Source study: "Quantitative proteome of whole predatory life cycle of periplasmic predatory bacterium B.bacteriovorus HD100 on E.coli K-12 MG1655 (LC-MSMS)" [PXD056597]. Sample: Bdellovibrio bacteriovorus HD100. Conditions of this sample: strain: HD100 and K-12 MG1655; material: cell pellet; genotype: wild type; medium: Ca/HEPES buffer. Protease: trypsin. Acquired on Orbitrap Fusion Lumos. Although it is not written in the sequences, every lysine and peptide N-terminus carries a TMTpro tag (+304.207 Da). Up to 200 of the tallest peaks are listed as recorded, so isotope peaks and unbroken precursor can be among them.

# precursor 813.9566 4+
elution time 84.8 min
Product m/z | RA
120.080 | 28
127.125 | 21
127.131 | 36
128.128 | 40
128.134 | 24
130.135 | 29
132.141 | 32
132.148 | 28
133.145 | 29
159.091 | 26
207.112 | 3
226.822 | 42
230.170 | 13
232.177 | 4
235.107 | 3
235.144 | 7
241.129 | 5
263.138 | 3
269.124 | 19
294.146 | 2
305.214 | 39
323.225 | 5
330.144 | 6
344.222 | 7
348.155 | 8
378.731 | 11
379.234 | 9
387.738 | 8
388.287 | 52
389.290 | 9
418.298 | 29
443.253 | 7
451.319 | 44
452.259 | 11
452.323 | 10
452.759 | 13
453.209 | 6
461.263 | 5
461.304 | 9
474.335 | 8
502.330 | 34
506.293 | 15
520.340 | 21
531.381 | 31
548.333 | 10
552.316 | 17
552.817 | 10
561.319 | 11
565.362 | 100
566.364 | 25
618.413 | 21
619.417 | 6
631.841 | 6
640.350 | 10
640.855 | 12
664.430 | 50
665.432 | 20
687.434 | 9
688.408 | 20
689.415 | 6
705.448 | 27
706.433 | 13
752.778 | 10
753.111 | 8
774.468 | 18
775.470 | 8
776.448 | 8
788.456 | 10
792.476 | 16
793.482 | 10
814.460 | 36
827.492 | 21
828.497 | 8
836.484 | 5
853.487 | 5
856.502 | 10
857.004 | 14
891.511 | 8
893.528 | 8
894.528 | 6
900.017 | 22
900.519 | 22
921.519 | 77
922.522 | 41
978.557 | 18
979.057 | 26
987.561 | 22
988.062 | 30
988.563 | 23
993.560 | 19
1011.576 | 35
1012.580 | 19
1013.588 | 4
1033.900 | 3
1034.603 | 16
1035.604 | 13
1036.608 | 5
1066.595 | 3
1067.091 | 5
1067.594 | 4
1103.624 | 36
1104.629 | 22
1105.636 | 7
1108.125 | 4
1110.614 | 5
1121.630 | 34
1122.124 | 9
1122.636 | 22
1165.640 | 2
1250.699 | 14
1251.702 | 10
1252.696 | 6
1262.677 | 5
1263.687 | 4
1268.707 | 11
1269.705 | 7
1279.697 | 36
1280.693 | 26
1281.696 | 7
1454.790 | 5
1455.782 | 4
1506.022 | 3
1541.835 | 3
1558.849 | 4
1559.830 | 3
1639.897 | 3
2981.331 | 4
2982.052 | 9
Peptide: LLSSSELSFWSKPGNPSYVNK, 99%
Modified residues: only the fixed ones | Molecular formula: C131[13C]21H237N29[15N]6O42 | Error: -1.2 ppm | Bond coverage: 17 of 20 | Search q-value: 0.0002 | From protein: Cytochrome c domain-containing protein (Bd2528, Q6MK82) | Taxon: Bdellovibrio bacteriovorus
Fragment ions:
imm F	120.080
reporter ion	127.125
reporter ion	127.131
reporter ion	128.128
reporter ion	128.134
reporter ion	130.135
reporter ion	132.141
reporter ion	132.148
reporter ion	133.145
imm W	159.091
int. SF-CO	207.112
int. SF	235.107
int. YV-CO	235.144
int. YV	263.138
int. PGN	269.124
cleaved tag	305.214
int. PSY-H2O	330.144
int. PSY	348.155
b1	418.298
y1	451.319
y1 isotope	452.323
int. PGNPS	453.209
int. SK-H2O	502.330
y6++	506.293
int. SK	520.340
b2	531.381
y2-NH3	548.333
y2	565.362
y2 isotope	566.364
b3	618.413
b3 isotope	619.417
y9-NH3++	631.841
y9++	640.350
y9++ isotope	640.855
y3	664.430
y3 isotope	665.432
b4-H2O	687.434
b4	705.448
b5-H2O	774.468
b5-H2O isotope	775.470
b5	792.476
b5 isotope	793.482
y4	827.492
y4 isotope	828.497
int. FWSK	853.487
y10++	856.502
y10++ isotope	857.004
y11-NH3++	891.511
a6	893.528
a6 isotope	894.528
y11++	900.017
y11++ isotope	900.519
b6	921.519
b6 isotope	922.522
b12-H2O++	978.557
b12-NH3++	979.057
b12++	987.561
b12++ isotope	988.062
b12++ 2nd isotope	988.563
y6-H2O	993.560
y6	1011.576
y6 isotope	1012.580
y6 2nd isotope	1013.588
b7	1034.603
b7 isotope	1035.604
b7 2nd isotope	1036.608
y13++	1066.595
y13++ isotope	1067.091
y13++ 2nd isotope	1067.594
b8-H2O	1103.624
b8-H2O isotope	1104.629
b8-H2O 2nd isotope	1105.636
b8	1121.630
b8 isotope	1122.636
b9-H2O	1250.699
b9-H2O isotope	1251.702
b9-H2O 2nd isotope	1252.696
y9-NH3	1262.677
y9-NH3 isotope	1263.687
b9	1268.707
b9 isotope	1269.705
y9	1279.697
y9 isotope	1280.693
y9 2nd isotope	1281.696
b10	1454.790
b10 isotope	1455.782